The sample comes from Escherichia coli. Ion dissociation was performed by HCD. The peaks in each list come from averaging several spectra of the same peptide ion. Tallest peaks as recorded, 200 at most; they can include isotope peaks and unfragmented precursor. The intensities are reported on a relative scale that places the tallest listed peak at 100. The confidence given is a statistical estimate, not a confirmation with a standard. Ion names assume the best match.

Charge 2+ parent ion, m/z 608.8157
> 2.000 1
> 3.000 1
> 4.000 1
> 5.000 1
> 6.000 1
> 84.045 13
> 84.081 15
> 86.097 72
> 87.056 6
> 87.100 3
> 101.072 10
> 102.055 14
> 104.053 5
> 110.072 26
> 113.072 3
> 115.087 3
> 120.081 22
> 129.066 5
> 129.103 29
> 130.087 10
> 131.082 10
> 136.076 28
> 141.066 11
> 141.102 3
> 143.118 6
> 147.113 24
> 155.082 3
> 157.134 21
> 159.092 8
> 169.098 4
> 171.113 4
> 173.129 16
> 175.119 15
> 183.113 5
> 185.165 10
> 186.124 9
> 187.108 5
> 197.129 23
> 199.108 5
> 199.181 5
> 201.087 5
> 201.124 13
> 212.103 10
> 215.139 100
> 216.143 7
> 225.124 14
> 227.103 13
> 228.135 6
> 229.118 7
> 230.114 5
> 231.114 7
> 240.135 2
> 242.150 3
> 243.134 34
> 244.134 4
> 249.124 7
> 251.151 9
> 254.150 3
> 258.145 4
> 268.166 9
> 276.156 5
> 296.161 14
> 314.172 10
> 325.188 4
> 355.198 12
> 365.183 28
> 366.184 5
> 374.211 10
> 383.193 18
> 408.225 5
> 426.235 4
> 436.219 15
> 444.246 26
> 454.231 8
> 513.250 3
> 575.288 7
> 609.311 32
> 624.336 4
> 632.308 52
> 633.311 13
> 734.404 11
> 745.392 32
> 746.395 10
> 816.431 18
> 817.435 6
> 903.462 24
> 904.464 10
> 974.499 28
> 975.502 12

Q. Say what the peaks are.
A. y(1) at 147.113 | y(2) at 276.156 | y(4) at 444.246 | y(5) at 575.288 | y(6) at 632.308 | y(7) at 745.392 | y(8) at 816.431 | y(9) at 903.462 | y(10) at 974.499 | b(2) at 243.134 | b(3) at 314.172 | y(1)-18 at 129.103 | y(1)-17 at 130.087 | y(2)-18 at 258.145 | y(3)-18 at 355.198 | y(4)-18 at 426.235 | b(2)-18 at 225.124 | b(3)-18 at 296.161 | b(4)-18 at 383.193 | b(5)-18 at 454.231 | b(7)-18 at 624.336 | a(1) at 102.055 | a(2) at 215.139 | AP-28 internal at 141.102 | LG-28 internal at 143.118 | AP internal at 169.098 | LG internal at 171.113 | PE-28 internal at 199.108 | ASA-18 internal at 212.103 | PE internal at 227.103 | ASA internal at 230.114 | ALG internal at 242.150 | immonium E-18 at 84.045 | immonium K-17 at 84.081 | immonium L/I at 86.097 | immonium M at 104.053 | immonium L/I 13C at 87.100 | a(2) 13C at 216.143 | b(2) 13C at 244.134 | y(6) 13C at 633.311 | y(7) 13C at 746.395 | y(8) 13C at 817.435 | y(9) 13C at 904.464 | y(10) 13C at 975.502

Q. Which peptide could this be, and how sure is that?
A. ELASALGMAPEK
Chance of being right: 99%
Also possible: none

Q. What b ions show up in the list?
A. b2 and b3.

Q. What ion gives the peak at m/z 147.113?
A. m/z 147.113 = y(1); the last residue (K), charge 1+.

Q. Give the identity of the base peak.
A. Ion: a(2). m/z: 215.139. Corresponds to the first 2 residues (EL), charge 1+, minus CO.

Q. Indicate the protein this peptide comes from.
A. Ferrochelatase (hemH, P23871), residues 217 to 228.